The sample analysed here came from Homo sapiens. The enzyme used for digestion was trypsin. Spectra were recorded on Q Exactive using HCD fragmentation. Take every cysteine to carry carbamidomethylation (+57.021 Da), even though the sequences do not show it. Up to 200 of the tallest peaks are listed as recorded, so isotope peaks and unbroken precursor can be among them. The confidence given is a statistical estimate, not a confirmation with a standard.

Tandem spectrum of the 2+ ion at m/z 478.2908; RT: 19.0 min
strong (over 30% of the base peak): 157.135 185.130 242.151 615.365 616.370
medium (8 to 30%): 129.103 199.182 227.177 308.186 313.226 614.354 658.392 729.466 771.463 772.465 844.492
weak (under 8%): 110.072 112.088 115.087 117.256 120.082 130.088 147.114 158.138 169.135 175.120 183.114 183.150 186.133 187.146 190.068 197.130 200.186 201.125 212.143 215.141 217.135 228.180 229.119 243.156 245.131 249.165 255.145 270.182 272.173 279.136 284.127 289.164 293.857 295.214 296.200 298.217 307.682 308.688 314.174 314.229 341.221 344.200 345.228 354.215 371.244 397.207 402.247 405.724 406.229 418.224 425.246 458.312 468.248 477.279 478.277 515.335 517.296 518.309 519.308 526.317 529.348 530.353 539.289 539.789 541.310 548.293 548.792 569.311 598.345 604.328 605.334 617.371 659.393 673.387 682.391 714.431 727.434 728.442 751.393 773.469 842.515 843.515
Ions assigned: [(175.120, "y1"), (272.173, "y2"), (371.244, "y3"), (518.309, "y4"), (615.365, "y5"), (308.186, "y5^2"), (714.431, "y6"), (771.463, "y7"), (185.130, "b2"), (242.151, "b3"), (341.221, "b4"), (255.145, "y2-17"), (354.215, "y3-17"), (157.135, "a2"), (313.226, "a4"), (169.135, "int. VP-28"), (197.130, "int. VP"), (217.135, "int. PF-28"), (245.131, "int. PF"), (270.182, "int. LGV"), (344.200, "int. VPF"), (112.088, "imm. R-17"), (120.082, "imm. F"), (158.138, "a2+i"), (186.133, "b2+i"), (243.156, "b3+i"), (308.688, "y5^2+i"), (314.229, "a4+i"), (519.308, "y4+i"), (616.370, "y5+i"), (617.371, "y5+2i"), (772.465, "y7+i"), (773.469, "y7+2i")]
Proposed peptide: ALGVPFVPR [99%]
Modified residues: none
Chemical formula: C46H74N12O10
Theoretical neutral mass: 954.5651 Da
Precursor mass error: +2.0 ppm
Intensity explained: 66%
Bonds covered: 7 of 8
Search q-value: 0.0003
From protein: Nuclear factor erythroid 2-related factor 3 (NFE2L3, Q9Y4A8)
Neutral mass: 954.567 Da
Order not shown by the fragments: A1-L2